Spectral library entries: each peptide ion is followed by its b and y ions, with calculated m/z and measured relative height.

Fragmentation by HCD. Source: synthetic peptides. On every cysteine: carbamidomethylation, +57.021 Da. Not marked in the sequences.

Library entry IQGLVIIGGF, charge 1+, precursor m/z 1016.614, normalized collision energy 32
BEGIN PEAKS
166.086 / 5 = y1
223.108 / 5 = y2
242.150 / 31 = b2
280.129 / 9 = y3
299.171 / 91 = b3
393.213 / 13 = y4
412.255 / 68 = b4
506.297 / 9 = y5
511.324 / 100 = b5
605.366 / 5 = y6
624.408 / 53 = b6
737.492 / 4 = b7
794.513 / 3 = b8
END PEAKS

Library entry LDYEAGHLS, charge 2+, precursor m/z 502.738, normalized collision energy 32
BEGIN PEAKS
106.050 / 51 = y1
110.071 / 40 = imm. H
219.134 / 11 = y2
229.118 / 100 = b2
356.193 / 48 = y3
388.682 / 14 = y7++
392.182 / 8 = b3
393.674 / 6 = b7++
413.214 / 41 = y4
484.251 / 98 = y5
521.224 / 7 = b4
613.294 / 54 = y6
776.357 / 96 = y7
786.342 / 40 = b7
891.384 / 79 = y8
END PEAKS

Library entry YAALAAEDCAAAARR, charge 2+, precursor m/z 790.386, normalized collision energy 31
BEGIN PEAKS
175.119 / 50 = y1
235.108 / 37 = b2
306.145 / 77 = b3
388.203 / 89 = y7++
419.229 / 11 = b4
445.717 / 21 = y8++
490.266 / 27 = b5
561.303 / 9 = b6
581.275 / 10 = y11++
637.817 / 23 = y12++
673.336 / 25 = y13++
708.854 / 9 = y14++
775.399 / 100 = y7
805.373 / 30 = b8
890.426 / 10 = y8
1090.506 / 24 = y10
1405.653 / 11 = b14
END PEAKS

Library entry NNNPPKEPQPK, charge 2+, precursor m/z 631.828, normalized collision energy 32
BEGIN PEAKS
147.113 / 5 = y1
229.093 / 69 = b2
244.166 / 72 = y2
343.136 / 32 = b3
412.237 / 7 = y7++
440.189 / 3 = b4
460.764 / 44 = y8++
469.277 / 47 = y4
517.785 / 15 = y9++
574.807 / 8 = y10++
598.320 / 9 = y5
726.414 / 5 = y6
794.379 / 14 = b7
823.467 / 33 = y7
891.432 / 2 = b8
920.520 / 100 = y8
1019.490 / 18 = b9
1034.563 / 11 = y9
END PEAKS

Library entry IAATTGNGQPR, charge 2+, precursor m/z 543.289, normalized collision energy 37
BEGIN PEAKS
175.119 / 4 = y1
185.128 / 100 = b2
256.166 / 20 = b3
272.172 / 25 = y2
286.151 / 1 = y5++
357.213 / 3 = b4
365.186 / 5 = y7++
400.230 / 3 = y3
415.709 / 2 = y8++
457.252 / 22 = y4
458.261 / 3 = b5
571.295 / 20 = y5
628.316 / 85 = y6
629.325 / 17 = b7
686.347 / 2 = b8
729.364 / 85 = y7
814.405 / 1 = b9
830.411 / 69 = y8
901.449 / 99 = y9
972.486 / 47 = y10
END PEAKS

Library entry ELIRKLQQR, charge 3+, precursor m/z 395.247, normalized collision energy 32
BEGIN PEAKS
175.119 / 17 = y1
243.134 / 3 = b2
272.664 / 2 = y4++
303.178 / 21 = y2
336.711 / 4 = y5++
377.253 / 2 = b6++
414.762 / 34 = y6++
431.236 / 52 = y3
441.282 / 2 = b7++
471.304 / 100 = y7++
505.311 / 3 = b8++
512.319 / 3 = b4
527.846 / 39 = y8++
544.320 / 18 = y4
640.414 / 4 = b5
672.415 / 10 = y5
END PEAKS

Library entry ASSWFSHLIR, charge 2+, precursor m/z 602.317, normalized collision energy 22
BEGIN PEAKS
159.076 / 4 = b2
175.119 / 16 = y1
288.203 / 11 = y2
401.287 / 8 = y3
432.188 / 10 = b4
479.767 / 32 = y7++
523.283 / 67 = y8++
538.346 / 13 = y4
566.799 / 25 = y9++
579.256 / 7 = b5
625.378 / 51 = y5
772.446 / 100 = y6
916.431 / 4 = b8
958.526 / 17 = y7
1029.515 / 14 = b9
1045.558 / 11 = y8
END PEAKS

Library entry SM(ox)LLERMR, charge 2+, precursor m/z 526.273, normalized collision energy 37
BEGIN PEAKS
175.119 / 100 = y1
235.075 / 39 = b2
306.159 / 25 = y2
348.159 / 15 = b3
409.239 / 41 = y6++
462.261 / 25 = y3
591.303 / 12 = y4
704.387 / 22 = y5
817.471 / 19 = y6
877.427 / 5 = b7
END PEAKS

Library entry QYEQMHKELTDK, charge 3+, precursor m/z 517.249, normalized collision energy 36
BEGIN PEAKS
147.113 / 100 = y1
262.140 / 81 = y2
363.187 / 59 = y3
367.208 / 14 = y6++
421.172 / 16 = b3
435.738 / 59 = y7++
476.271 / 41 = y4
501.258 / 27 = y8++
565.287 / 5 = y9++
605.314 / 62 = y5
629.808 / 24 = y10++
711.340 / 5 = y11++
733.409 / 73 = y6
870.468 / 41 = y7
1001.508 / 14 = y8
END PEAKS

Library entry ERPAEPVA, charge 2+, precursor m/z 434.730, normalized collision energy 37
BEGIN PEAKS
189.123 / 2 = y2
286.151 / 7 = b2
286.176 / 2 = y3
292.145 / 2 = b5++
340.672 / 3 = b6++
383.204 / 2 = b3
454.241 / 12 = b4
583.283 / 100 = b5
680.336 / 5 = b6
779.405 / 2 = b7
END PEAKS

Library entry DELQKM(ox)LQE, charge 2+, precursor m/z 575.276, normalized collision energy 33
BEGIN PEAKS
148.060 / 30 = y1
245.077 / 100 = b2
276.119 / 8 = y2
358.161 / 17 = b3
381.179 / 10 = b6++
437.721 / 2 = b7++
453.242 / 4 = y7++
486.219 / 11 = b4
536.238 / 4 = y4
614.314 / 11 = b5
664.333 / 21 = y5
761.350 / 24 = b6
792.392 / 12 = y6
874.434 / 12 = b7
905.476 / 8 = y7
END PEAKS

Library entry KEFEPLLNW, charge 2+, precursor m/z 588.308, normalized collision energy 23
BEGIN PEAKS
205.097 / 53 = y1
258.145 / 2 = b2
316.158 / 1 = b5++
319.140 / 70 = y2
372.700 / 2 = b6++
405.213 / 5 = b3
429.242 / 6 = b7++
432.224 / 11 = y3
486.263 / 6 = b8++
534.256 / 39 = b4
545.308 / 1 = y4
631.309 / 3 = b5
642.361 / 35 = y5
744.393 / 41 = b6
771.404 / 4 = y6
857.477 / 100 = b7
918.472 / 2 = y7
971.520 / 80 = b8
END PEAKS

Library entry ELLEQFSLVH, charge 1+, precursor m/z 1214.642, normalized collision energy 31
BEGIN PEAKS
156.077 / 100 = y1
243.134 / 97 = b2
255.145 / 65 = y2
356.218 / 52 = b3
455.261 / 74 = y4
485.261 / 62 = b4
602.330 / 48 = y5
613.319 / 68 = b5
760.388 / 45 = b6
847.420 / 33 = b7
960.504 / 31 = b8
END PEAKS

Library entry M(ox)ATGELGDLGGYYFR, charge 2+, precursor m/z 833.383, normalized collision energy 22
BEGIN PEAKS
175.119 / 11 = y1
219.080 / 61 = b2
320.127 / 22 = b3
322.187 / 17 = y2
377.149 / 6 = b4
485.251 / 22 = y3
506.192 / 33 = b5
619.276 / 39 = b6
648.314 / 11 = y4
676.297 / 6 = b7
705.336 / 22 = y5
724.346 / 33 = y13++
762.357 / 61 = y6
791.324 / 17 = b8
875.441 / 33 = y7
904.408 / 17 = b9
961.430 / 6 = b10
990.468 / 22 = y8
1047.489 / 100 = y9
1160.573 / 56 = y10
1181.514 / 6 = b12
1289.616 / 11 = y11
1346.638 / 39 = y12
1447.685 / 28 = y13
END PEAKS